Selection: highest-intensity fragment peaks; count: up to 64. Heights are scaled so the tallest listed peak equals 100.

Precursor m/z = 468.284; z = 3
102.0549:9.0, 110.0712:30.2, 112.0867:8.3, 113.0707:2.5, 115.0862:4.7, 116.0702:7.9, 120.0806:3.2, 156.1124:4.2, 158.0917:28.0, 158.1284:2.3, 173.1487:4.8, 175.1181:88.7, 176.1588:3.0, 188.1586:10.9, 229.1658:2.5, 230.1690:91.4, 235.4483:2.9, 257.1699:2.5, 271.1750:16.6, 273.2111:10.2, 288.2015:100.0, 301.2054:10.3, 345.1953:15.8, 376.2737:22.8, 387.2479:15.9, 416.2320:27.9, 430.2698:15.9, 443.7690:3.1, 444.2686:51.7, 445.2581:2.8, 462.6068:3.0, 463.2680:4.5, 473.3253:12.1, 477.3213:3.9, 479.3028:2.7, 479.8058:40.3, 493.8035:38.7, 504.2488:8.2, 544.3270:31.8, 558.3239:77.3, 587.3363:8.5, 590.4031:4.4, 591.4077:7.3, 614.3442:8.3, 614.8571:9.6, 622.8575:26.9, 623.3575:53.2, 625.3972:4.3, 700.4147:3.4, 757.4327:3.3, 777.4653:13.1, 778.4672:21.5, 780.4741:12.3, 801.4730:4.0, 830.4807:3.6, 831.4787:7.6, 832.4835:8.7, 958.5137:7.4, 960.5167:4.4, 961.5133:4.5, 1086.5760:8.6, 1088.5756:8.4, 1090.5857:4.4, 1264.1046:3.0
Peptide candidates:
#1 [TMT6plex]-ADK[TMT6plex]NVELR - confident, 99%
Mods: a TMT 6/10/11-plex tag on the N-terminus and a TMT 6/10/11-plex tag on K3
Molecular formula: C55[13C]8H109N15[15N]2O18
Intensity explained: 55%
Species: Mus musculus
Precursor neutral mass: 1401.830 Da
Order taken from the database: none
Explained peaks: y1 = 175.1181, y2 = 288.2015, b1 = 301.2054, b2 = 416.2320, b3(2+) = 387.2479, b4(2+) = 444.2686, b5(2+) = 493.8035, b6(2+) = 558.3239, y1-NH3 = 158.0917, y2-NH3 = 271.1750, a1 = 273.2111, precursor-NH3(3+) = 462.6068, int(DK[TMT6plex]N) = 587.3363, int(K[TMT6plex]NVE) = 700.4147, Imm-E = 102.0549, Imm-R-NH3 = 112.0867, intact tag = 230.1690

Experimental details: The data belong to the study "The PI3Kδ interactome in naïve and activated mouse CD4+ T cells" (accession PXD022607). Sample from Mus musculus. Sample details: material: CD4+ T cell blasts; extract: streptavidin affinity purification; mixed: p110δ-AviTag vs control pull-down, unstimulated vs TCR-stimulated. The proteins were cleaved with trypsin. Spectra were acquired by HCD fragmentation; the instrument was Q Exactive Plus.